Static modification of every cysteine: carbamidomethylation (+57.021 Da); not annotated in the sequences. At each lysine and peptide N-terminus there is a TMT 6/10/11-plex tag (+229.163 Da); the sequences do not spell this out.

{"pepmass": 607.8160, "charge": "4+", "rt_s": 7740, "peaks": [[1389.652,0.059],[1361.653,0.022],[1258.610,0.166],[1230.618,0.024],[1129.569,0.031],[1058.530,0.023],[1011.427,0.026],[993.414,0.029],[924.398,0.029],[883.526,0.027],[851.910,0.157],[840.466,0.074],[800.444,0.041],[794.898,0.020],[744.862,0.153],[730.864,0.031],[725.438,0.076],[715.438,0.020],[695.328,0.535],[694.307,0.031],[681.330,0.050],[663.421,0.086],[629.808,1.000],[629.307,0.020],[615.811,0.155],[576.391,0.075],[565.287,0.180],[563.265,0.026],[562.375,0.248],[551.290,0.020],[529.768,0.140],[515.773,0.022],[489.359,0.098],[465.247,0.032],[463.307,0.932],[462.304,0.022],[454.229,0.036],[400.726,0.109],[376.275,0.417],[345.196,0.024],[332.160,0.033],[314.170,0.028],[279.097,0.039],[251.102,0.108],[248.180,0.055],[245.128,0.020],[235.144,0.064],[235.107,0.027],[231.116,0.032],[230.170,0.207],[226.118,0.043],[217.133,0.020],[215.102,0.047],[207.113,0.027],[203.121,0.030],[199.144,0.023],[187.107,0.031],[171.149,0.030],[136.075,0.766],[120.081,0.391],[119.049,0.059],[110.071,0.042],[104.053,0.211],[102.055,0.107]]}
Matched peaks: 102.06 (imm E) | 104.05 (imm M) | 136.08 (imm Y) | 171.15 (int VV-CO) | 187.11 (int VS) | 199.14 (int VV) | 203.12 (int MV-CO) | 215.10 (int VD) | 230.17 (intact tag) | 231.12 (int MV) | 251.10 (int DY-CO) | 279.10 (int DY) | 314.17 (int VVD) | 376.28 (y1) | 400.73 (b5(2+)) | 463.31 (y2) | 465.25 (b6(2+)) | 529.77 (b7(2+)) | 562.38 (y3) | 565.29 (b8(2+)) | 629.81 (b9(2+)) | 695.33 (b10(2+)) | 725.44 (y4) | 744.86 (b11(2+)) | 800.44 (b5) | 840.47 (y5) | 851.91 (b13(2+)) | 1058.53 (b7) | 1129.57 (b8) | 1230.62 (a9) | 1258.61 (b9) | 1361.65 (a10) | 1389.65 (b10)
Proposed sequence: LRGEDEEAEMVVDYVSK at M+1, 99%
Modified residues: only the fixed ones
Chemical formula: C99[13C]8H173N23[15N]2O36S
Intensity explained: 79%
Bond coverage: 12 of 16
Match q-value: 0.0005
Source protein: Mitochondrial 10-formyltetrahydrofolate dehydrogenase (Aldh1l2, Q8K009)
Protein's organism: Mus musculus
Neutral mass: 2427.235 Da (M+1 peak)
Order not fixed by the main ion series: L1-D5

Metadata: The sample material stems from Mus musculus. Lysis in urea, Lys-C/trypsin digestion, TMT10plex labelling, pooled, basic pH reverse-phase fractionation into 18 fractions, nanoLC-MS/MS on Q Exactive Plus, data-dependent acquisition. Protein digestion was performed with trypsin. The method of fragmentation was HCD.